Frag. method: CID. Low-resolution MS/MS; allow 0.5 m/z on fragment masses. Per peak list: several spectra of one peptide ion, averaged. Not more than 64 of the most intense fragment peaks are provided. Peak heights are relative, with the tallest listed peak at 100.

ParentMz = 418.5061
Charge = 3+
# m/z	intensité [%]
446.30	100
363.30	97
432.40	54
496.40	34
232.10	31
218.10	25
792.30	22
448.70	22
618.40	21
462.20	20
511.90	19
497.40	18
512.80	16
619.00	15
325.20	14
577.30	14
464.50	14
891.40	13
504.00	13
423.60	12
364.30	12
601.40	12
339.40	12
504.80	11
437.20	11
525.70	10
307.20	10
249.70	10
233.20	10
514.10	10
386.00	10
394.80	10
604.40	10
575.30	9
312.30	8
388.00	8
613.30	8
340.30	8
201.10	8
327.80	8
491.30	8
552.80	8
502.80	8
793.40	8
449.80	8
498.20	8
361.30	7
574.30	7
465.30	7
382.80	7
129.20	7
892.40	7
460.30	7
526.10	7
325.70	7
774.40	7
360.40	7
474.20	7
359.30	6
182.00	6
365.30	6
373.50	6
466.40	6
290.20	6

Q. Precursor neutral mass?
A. The neutral mass is 1252.496 Da, from (m/z − 1.00728) × 3.

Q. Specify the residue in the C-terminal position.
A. R, that is, arginine.

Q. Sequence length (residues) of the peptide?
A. Residue count: 11.

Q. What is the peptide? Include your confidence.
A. GSHEYCDVMGR (high, 99%)

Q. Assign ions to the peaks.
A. {"b8^2": 446.30, "y3": 363.30, "y2": 232.10, "b7": 792.30, "y4": 462.20, "b9^2": 511.90, "y5": 577.30, "b8": 891.40, "y3 M+1": 364.30, "b6^2": 339.40, "b8-H2O^2": 437.20, "b9-H2O^2": 502.80, "b7 M+1": 793.40, "b5": 574.30, "b8 M+1": 892.40}

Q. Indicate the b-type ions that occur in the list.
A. b5, b6, b7, b8 and b9.

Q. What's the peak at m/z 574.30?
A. The ion at m/z 574.30 is b5, corresponding to the first 5 residues (GSHEY), charge 1+.